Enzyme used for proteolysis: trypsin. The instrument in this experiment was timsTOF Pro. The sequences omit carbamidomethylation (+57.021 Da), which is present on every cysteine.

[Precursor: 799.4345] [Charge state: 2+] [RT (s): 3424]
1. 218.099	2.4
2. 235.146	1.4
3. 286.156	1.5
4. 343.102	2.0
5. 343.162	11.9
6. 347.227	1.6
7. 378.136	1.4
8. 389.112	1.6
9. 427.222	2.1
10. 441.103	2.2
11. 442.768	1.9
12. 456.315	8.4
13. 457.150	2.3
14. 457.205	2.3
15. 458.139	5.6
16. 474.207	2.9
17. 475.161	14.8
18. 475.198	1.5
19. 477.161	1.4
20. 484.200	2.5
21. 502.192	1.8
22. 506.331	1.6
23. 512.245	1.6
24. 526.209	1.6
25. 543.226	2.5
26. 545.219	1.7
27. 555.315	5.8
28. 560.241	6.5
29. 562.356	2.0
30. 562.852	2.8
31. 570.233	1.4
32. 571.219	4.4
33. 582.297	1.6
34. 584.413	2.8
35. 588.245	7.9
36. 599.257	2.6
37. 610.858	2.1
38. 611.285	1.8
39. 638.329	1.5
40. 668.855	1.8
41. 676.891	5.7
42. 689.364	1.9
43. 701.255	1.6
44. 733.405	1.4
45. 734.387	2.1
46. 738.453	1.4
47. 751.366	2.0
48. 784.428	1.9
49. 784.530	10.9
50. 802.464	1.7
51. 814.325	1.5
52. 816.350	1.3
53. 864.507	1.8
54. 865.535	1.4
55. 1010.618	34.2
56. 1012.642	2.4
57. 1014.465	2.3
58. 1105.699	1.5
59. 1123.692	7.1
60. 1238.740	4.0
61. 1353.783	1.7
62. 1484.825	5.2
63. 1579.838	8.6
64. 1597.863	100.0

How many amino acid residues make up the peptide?
Its length is 14 residues.

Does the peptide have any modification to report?
Nope.

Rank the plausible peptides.
NMNDLPESIKPIVK, firm

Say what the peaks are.
1597.86 prec; 1010.62 y9; 475.16 b4; 343.16 int NDL; 784.53 y7; 456.32 y4; 588.25 b5; 1123.69 y10; 555.32 int PESIK; 676.89 y12^2; 458.14 b4-NH3; 571.22 b5-NH3; 1238.74 y11; 584.41 y5; 218.10 a2; 1014.47 b9; 457.15 b4-H2O; 427.22 int LPES; 610.86 y11-H2O^2; 562.36 y10^2; 343.10 b3-NH3; 1105.70 y10-H2O; 814.33 b7; 733.41 y13-H2O^2; 570.23 b5-H2O

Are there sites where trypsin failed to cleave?
Missed sites: 0.

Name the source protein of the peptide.
ATP synthase subunit alpha (atpA, A5FL34), residues 320 to 333.

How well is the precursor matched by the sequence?
The error is -0.1 ppm, given a calculated m/z of 799.4345.